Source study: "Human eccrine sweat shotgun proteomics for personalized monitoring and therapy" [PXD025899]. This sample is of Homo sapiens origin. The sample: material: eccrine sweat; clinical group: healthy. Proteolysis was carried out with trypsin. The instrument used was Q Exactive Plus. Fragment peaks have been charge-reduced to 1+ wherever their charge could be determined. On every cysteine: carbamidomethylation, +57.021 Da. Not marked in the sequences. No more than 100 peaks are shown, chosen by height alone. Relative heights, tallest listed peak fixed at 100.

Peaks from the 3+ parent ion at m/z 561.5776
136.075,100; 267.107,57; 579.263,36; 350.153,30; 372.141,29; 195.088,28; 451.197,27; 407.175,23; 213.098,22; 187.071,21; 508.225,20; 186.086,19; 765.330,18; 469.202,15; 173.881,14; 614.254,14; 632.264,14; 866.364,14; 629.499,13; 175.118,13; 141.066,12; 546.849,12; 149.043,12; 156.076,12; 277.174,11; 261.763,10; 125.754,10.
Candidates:
1) HETTYGQTGEATGHGH - secure
Formula: C69H99N23O27
Calculated monoisotopic mass: 1681.7081 Da
Mass error: +1.7 ppm
Bond coverage: 11 of 15
Protein: Filaggrin-2 (FLG2, Q5D862)
Species: Homo sapiens
Precursor neutral mass: 1681.711 Da
Peptide ends: one end was not made by the enzyme
Residues the ladder does not order: H1-E2, G6-Q7, G9-E10
Peak assignments: 156.076 y1, 213.098 y2, 350.153 y3, 407.175 y4, 508.225 y5, 579.263 y6, 765.330 y8, 866.364 y9, 267.107 b2, 469.202 b4, 632.264 b5, 195.088 y2-18, 451.197 b4-18, 614.254 b5-18, 186.086 int GQ, 187.071 int GE, 136.075 Imm-Y